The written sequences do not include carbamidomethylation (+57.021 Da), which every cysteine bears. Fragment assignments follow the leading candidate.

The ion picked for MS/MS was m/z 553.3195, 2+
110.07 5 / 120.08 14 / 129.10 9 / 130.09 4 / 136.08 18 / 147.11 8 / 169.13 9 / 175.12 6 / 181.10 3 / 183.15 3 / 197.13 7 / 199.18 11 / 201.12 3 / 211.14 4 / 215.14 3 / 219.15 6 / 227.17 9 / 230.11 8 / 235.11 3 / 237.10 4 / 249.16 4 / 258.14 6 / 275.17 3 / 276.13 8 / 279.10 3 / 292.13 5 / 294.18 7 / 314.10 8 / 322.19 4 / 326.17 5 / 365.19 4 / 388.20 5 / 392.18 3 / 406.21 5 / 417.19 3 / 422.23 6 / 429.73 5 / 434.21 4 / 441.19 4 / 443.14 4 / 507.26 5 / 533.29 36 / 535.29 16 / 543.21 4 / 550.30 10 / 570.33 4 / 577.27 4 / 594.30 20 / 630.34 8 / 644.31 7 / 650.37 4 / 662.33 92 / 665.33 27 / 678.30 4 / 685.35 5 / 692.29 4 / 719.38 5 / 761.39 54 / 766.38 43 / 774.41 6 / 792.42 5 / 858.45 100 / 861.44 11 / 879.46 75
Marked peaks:
  120.08 imm. F
  175.12 y1
  199.18 a2
  227.17 b2
  276.13 internal GAF
  322.19 y2
  507.26 y5
  577.27 y6-NH3
  594.30 y6
  665.33 y7
  766.38 y8
  861.44 y9-H2O
  879.46 y9
Best match: LILTASGGAFR
Est. probability: 99%
Modifications: none | Elemental formula: C50H84N14O14 | Cleavages seen: 7 of 10 | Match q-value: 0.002 | From protein: 1-deoxy-D-xylulose-5-phosphate reductoisomerase (PPAR00522_LOCUS13279, A0A7S0YID7) | Protein positions: 224-234 | Observed mass: 1104.624 Da

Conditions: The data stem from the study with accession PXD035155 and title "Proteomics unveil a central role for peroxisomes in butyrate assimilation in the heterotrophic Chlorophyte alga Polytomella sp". Sample: Polytomella sp. SAG 198.80. Enzyme used for proteolysis: trypsin. The mass spectrometer was Q Exactive HF.